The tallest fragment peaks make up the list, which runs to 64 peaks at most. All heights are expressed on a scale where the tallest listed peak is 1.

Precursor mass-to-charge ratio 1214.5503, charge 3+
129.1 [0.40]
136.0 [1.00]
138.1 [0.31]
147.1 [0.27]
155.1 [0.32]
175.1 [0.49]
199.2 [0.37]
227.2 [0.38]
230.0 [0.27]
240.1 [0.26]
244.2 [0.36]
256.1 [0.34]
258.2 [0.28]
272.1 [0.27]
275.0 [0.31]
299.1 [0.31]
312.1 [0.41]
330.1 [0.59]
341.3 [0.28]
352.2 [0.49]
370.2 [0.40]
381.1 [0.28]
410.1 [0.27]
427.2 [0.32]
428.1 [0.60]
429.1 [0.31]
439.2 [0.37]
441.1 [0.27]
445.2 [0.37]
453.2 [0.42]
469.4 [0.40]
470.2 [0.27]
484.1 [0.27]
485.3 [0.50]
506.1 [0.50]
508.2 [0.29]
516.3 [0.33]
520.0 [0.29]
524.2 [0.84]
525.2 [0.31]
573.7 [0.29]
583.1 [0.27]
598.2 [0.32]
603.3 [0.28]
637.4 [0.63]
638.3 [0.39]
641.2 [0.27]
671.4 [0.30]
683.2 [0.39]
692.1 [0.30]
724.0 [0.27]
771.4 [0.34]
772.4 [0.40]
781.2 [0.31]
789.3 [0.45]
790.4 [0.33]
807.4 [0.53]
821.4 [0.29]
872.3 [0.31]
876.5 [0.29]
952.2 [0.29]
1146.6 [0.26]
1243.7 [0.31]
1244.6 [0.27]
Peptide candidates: unassigned

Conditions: Taxonomy: Mus musculus. The experiment used Orbitrap Fusion Lumos as its mass spectrometer. Fragment m/z values are accurate only to about 0.5.